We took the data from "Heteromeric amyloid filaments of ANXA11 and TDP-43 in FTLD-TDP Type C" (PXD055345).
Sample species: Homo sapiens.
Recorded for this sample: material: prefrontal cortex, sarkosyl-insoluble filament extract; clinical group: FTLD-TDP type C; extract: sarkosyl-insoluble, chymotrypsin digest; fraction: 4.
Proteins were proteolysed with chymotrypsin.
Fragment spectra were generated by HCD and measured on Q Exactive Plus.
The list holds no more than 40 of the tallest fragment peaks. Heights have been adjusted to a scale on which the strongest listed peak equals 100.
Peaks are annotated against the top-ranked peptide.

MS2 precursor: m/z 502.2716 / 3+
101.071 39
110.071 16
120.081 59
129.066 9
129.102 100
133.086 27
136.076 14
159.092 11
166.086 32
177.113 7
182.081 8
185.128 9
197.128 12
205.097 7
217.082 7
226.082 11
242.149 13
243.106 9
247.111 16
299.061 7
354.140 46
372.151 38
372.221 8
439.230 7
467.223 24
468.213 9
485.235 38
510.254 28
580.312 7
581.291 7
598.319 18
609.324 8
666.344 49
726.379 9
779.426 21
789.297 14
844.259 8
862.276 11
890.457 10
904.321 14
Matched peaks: imm. Q at 101.07, imm. F at 120.08, y(1) at 166.09, int SE at 217.08, b(2)-18 at 226.08, int QL at 242.15, b(3)-18 at 354.14, b(3) at 372.15, int GVKS at 372.22, b(4)-18 at 467.22, b(4)-17 at 468.21, b(4) at 485.24, y(4) at 510.25, b(5)-18 at 580.31, b(5)-17 at 581.29, b(5) at 598.32, y(5) at 609.32, y(6) at 666.34, b(6) at 726.38, y(7) at 779.43, y(8)-17 at 890.46
Possible sequences:
1) ENQLLQIGVKSEF: 99%
Calculated monoisotopic mass: 1503.7933 Da
Matched intensity: 61%
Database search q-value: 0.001
Protein's organism: Homo sapiens
Precursor neutral mass: 1503.793 Da
Residues the ladder does not order: E1-Q3, K10-E12